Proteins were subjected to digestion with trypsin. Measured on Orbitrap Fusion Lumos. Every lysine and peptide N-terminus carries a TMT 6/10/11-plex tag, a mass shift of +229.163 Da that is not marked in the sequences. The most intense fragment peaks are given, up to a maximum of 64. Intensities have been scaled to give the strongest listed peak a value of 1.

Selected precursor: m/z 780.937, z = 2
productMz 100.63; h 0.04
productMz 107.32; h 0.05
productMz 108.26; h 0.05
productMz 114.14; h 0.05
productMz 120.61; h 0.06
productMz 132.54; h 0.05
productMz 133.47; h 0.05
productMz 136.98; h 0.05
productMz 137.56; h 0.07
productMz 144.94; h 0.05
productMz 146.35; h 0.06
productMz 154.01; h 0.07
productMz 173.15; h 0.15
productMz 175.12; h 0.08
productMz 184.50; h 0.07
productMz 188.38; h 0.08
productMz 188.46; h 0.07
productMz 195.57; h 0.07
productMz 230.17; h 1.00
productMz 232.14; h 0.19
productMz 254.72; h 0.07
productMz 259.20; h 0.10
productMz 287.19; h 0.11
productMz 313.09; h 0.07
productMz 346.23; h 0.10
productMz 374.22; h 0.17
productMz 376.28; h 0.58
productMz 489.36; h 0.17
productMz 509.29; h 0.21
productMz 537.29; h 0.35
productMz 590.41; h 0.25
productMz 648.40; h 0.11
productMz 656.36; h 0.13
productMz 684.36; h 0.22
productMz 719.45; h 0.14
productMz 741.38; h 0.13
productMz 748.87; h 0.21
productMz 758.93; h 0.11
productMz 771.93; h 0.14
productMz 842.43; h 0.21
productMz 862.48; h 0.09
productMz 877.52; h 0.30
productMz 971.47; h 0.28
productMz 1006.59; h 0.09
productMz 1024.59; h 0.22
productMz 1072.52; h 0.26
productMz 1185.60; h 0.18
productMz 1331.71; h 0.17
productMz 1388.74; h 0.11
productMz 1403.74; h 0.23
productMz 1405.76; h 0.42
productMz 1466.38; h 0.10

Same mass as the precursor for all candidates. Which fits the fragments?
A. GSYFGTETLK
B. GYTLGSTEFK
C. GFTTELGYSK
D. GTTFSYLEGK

Chosen: A (GSYFGTETLK).

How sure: high, 99%
Interpreted peaks: 376.28: y1, 489.36: y2, 590.41: y3, 719.45: y4, 877.52: y6, 1024.59: y7, 287.19: b1, 374.22: b2, 537.29: b3, 684.36: b4, 741.38: b5, 842.43: b6, 971.47: b7, 1072.52: b8, 1185.60: b9, 1006.59: y7-H2O, 259.20: a1, 346.23: a2, 509.29: a3, 656.36: a4, 771.93: precursor-H2O++, 230.17: whole tag